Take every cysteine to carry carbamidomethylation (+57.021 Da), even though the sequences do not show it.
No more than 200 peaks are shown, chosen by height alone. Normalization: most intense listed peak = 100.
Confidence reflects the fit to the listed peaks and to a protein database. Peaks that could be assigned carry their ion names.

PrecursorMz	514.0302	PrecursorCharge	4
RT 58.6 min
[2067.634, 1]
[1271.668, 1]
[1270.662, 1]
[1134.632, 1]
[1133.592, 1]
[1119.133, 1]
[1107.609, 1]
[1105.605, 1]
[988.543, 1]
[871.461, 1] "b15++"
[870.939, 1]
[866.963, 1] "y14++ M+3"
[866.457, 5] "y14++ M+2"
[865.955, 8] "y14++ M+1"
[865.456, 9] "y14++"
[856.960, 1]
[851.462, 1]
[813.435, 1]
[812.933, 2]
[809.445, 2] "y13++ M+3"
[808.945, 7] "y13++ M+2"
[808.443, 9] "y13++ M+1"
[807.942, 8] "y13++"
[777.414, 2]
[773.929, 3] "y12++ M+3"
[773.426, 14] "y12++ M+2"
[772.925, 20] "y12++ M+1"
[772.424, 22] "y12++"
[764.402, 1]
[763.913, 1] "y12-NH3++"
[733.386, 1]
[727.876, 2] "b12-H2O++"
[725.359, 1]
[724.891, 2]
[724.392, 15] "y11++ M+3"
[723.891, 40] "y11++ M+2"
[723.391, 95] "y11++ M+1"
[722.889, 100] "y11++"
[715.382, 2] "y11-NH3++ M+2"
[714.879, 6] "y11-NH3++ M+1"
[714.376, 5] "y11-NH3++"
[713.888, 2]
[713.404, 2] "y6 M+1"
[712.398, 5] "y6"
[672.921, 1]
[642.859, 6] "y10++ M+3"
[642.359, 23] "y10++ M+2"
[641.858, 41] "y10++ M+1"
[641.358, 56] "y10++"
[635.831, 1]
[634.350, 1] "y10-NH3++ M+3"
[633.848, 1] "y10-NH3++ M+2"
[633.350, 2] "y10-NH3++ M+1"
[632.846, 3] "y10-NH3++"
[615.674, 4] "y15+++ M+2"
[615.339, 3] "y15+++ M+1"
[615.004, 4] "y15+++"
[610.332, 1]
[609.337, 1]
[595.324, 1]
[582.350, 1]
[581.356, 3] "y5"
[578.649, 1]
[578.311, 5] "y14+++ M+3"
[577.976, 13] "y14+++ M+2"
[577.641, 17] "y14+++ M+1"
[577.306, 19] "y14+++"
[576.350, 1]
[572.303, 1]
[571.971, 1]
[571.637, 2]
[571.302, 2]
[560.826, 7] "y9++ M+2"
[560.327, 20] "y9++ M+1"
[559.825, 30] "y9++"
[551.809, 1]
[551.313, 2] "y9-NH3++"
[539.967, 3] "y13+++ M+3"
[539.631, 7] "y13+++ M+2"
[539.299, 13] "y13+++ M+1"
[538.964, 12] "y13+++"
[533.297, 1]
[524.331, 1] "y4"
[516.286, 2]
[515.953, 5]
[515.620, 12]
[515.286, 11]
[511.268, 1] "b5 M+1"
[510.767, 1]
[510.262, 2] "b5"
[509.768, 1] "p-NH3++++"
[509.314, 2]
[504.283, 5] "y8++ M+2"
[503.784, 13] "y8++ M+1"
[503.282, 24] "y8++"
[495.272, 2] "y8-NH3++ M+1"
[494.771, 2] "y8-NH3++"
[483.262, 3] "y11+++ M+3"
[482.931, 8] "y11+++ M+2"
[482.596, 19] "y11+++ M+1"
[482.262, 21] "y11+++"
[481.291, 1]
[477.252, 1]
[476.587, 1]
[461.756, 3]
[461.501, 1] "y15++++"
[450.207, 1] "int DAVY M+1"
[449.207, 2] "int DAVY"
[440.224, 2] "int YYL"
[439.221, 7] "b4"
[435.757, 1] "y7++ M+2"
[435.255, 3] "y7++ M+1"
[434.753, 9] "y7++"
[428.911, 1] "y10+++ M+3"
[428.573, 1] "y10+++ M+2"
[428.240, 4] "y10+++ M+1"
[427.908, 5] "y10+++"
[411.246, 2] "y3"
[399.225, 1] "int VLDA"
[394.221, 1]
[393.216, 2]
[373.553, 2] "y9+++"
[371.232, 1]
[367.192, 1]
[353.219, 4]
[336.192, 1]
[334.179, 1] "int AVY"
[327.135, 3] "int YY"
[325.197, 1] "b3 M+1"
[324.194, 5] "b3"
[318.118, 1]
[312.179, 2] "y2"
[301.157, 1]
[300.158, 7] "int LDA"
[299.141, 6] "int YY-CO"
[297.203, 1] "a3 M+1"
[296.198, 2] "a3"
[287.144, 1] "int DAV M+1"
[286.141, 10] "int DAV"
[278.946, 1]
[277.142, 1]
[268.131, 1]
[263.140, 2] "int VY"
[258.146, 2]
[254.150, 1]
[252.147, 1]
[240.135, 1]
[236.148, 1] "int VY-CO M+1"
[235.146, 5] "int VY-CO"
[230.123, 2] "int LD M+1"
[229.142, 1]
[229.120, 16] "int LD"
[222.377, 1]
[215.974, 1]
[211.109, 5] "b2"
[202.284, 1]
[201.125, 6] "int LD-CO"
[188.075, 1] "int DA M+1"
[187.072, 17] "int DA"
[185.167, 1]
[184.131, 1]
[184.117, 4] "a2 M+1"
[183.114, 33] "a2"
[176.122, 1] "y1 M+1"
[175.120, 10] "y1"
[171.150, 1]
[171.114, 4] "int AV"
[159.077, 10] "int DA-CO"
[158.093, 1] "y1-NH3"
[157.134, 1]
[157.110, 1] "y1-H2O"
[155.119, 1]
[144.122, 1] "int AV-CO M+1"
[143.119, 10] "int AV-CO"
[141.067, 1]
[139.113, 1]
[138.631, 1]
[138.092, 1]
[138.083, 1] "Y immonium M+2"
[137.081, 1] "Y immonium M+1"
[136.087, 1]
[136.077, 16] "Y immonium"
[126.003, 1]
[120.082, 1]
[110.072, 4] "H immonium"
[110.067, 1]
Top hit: [-17.0265]-QVLDAVYYLHRMGIVHR 0.99
Modified residues: cyclisation to pyroglutamate on the N-terminus; Matched intensity: 91%; Backbone bonds with an ion: 15 of 16; Taxon: Homo sapiens

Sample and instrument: Source species: Homo sapiens. The digesting enzyme was trypsin. Fragmentation: HCD.